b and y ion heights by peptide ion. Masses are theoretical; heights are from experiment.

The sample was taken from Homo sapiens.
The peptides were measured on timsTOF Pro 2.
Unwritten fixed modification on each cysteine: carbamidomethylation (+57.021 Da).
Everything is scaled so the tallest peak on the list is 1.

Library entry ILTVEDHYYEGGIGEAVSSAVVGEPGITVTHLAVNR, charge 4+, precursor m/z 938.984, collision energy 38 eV
388.230   0.196 = y3
459.267   0.388 = y4
486.245   0.055 = b8^2
590.844   0.403 = y11^2
632.298   0.422 = b10^2
639.370   0.755 = y12^2
660.809   0.249 = b11^2
671.361   0.198 = b6
689.320   0.342 = b12^2
703.891   0.418 = y13^2
709.410   0.264 = y6
732.402   0.682 = y14^2
745.862   0.238 = b13^2
774.372   0.567 = b14^2
781.936   0.583 = y15^2
808.420   0.253 = b7
810.458   0.219 = y7
831.470   1.000 = y16^2
838.894   0.297 = b15^2
866.989   0.331 = y17^2
874.412   0.557 = b16^2
909.526   0.224 = y8
910.505   0.274 = y18^2
923.947   0.397 = b17^2
954.021   0.342 = y19^2
967.463   0.390 = b18^2
971.483   0.238 = b8
1003.555   0.338 = y20^2
1010.574   0.213 = y9
1010.979   0.245 = b19^2
1039.074   0.306 = y21^2
1046.497   0.133 = b20^2
1096.031   0.359 = b21^2
1103.595   0.264 = y22^2
1123.658   0.253 = y10
1132.106   0.179 = y23^2
1134.547   0.243 = b9
1145.566   0.243 = b22^2
1174.076   0.093 = b23^2
1180.680   0.116 = y11
1238.598   0.331 = b24^2
1263.589   0.023 = b10
1277.732   0.122 = y12
1320.611   0.188 = b11
1377.632   0.173 = b12
1463.797   0.131 = y14
1490.716   0.240 = b13
1547.738   0.198 = b14
1562.865   0.135 = y15
1676.780   0.139 = b15

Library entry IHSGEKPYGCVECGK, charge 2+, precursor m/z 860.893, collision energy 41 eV
364.165   0.799 = y3
493.208   0.754 = y4
524.246   0.419 = b5
592.276   0.564 = y5
652.341   1.000 = b6
809.328   0.385 = y7
912.457   0.464 = b8
969.479   0.330 = b9
1069.444   0.514 = y9
1357.620   0.352 = b12
1383.603   0.374 = y12
1470.635   0.425 = y13

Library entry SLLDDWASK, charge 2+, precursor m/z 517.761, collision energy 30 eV
491.261   0.259 = y4
606.288   0.250 = y5
721.315   1.000 = y6
801.378   0.347 = b7
834.399   0.996 = y7
947.483   0.296 = y8

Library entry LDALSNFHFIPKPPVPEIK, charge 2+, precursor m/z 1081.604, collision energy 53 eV
300.155   0.285 = b3
389.239   0.736 = y3
486.292   1.000 = y4
500.271   0.342 = b5
585.361   0.270 = y5
761.383   0.565 = b7
779.466   0.684 = y7
898.442   0.544 = b8
1004.614   0.130 = y9
1045.510   0.409 = b9
1117.698   0.617 = y10
1158.594   0.565 = b10
1383.742   0.368 = b12

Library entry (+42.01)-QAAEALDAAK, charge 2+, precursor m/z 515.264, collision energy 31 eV
404.214   0.521 = y4
517.298   0.362 = y5
588.335   1.000 = y6
626.314   0.365 = b6
717.378   0.181 = y7
788.415   0.848 = y8

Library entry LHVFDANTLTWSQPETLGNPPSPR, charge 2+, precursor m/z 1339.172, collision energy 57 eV
350.219   0.593 = b3
497.287   0.502 = b4
553.309   1.000 = y5
667.352   0.222 = y6
683.351   0.511 = b6
724.374   0.439 = y7
797.394   0.344 = b7
837.458   0.109 = y8
898.442   0.091 = b8
1112.573   0.172 = b10
1164.601   0.086 = y11
1298.653   0.299 = b11
1379.691   0.231 = y13
1385.685   0.339 = b12
1666.818   0.136 = y15

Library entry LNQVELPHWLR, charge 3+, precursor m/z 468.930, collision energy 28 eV
288.203   0.602 = y2
356.193   0.282 = b3
474.282   0.801 = y3
475.764   0.199 = y7^2
611.341   0.586 = y4
708.394   1.000 = y5
821.478   0.263 = y6
950.521   0.489 = y7
1049.589   0.109 = y8

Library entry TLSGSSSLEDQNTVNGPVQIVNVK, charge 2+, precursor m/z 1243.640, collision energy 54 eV
360.224   0.906 = y3
572.377   0.703 = y5
862.415   0.906 = b9
1067.621   0.828 = y10
1166.689   0.484 = y11
1381.780   0.367 = y13
1533.703   1.000 = b15